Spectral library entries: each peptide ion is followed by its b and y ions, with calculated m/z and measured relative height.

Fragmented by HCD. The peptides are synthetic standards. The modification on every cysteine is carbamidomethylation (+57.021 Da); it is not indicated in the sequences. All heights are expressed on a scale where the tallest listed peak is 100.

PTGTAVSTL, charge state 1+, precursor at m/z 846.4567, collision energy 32
199.1077 17.0 b2
233.1496 5.0 y2
256.1292 17.0 b3
320.1816 5.0 y3
357.1768 41.0 b4
419.2500 2.0 y4
428.2140 100.0 b5
490.2871 2.0 y5
527.2824 66.0 b6
614.3144 17.0 b7
648.3563 2.0 y7
715.3621 6.0 b8

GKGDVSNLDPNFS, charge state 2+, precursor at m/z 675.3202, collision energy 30
106.0499 5.0 y1
186.1237 8.0 b2
253.1183 39.0 y2
358.1721 8.0 b4
367.1612 3.0 y3
386.2034 2.0 b8^2+
443.7169 2.0 b9^2+
457.2405 25.0 b5
464.2140 50.0 y4
492.2433 4.0 b10^2+
544.2725 8.0 b6
549.2647 8.0 b11^2+
579.2409 7.0 y5
622.7990 15.0 b12^2+
658.3155 12.0 b7
771.3995 22.0 b8
886.4265 100.0 b9
983.4792 2.0 b10
1097.5222 51.0 b11

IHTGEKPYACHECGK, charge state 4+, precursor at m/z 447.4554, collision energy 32
147.1128 26.0 y1
204.1343 15.1 y2
251.1503 72.6 b2
352.1979 6.8 b3
364.1649 31.5 y3
374.4883 34.3 y9^3+
395.6522 13.7 y6^2+
417.1866 5.5 y10^3+
431.1707 19.2 y7^2+
479.2079 6.8 y12^3+
493.2075 28.8 y4
512.7024 45.2 y8^2+
512.8905 19.2 y13^3+
538.2620 11.0 b5
558.5768 8.2 y14^3+
561.2288 100.0 y9^2+
625.2762 11.0 y10^2+
630.2664 24.7 y5
718.3083 11.0 y12^2+
768.8322 6.8 y13^2+
790.2971 19.2 y6
861.3342 28.8 y7
1024.3975 20.5 y8
1121.4503 20.5 y9

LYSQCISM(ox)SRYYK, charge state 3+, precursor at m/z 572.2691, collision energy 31
147.1128 10.0 y1
277.1547 17.0 b2
310.1761 5.0 y2
364.1867 2.0 b3
473.2395 3.0 y3
475.7237 5.0 y7^2+
532.2657 4.0 y8^2+
612.2810 21.0 y9^2+
676.3103 11.0 y10^2+
716.3726 4.0 y5
719.8263 100.0 y11^2+
801.3580 35.0 y12^2+
863.4080 4.0 y6
950.4400 18.0 y7
1063.5240 8.0 y8
1223.5547 8.0 y9

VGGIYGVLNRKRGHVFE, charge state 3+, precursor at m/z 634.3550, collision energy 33
148.0604 5.0 y1
157.0972 9.0 b2
214.1186 13.0 b3
295.1288 4.0 y2
327.2027 3.0 b4
588.2776 1.0 y5
628.3546 3.0 y10^2+
677.8887 2.0 y11^2+
706.3995 29.0 y12^2+
754.4338 4.0 b14^2+
787.9312 72.0 y13^2+
803.9681 3.0 b15^2+
844.4732 7.0 y14^2+
872.9839 34.0 y15^2+
873.4828 27.0 b9
901.4946 100.0 y16^2+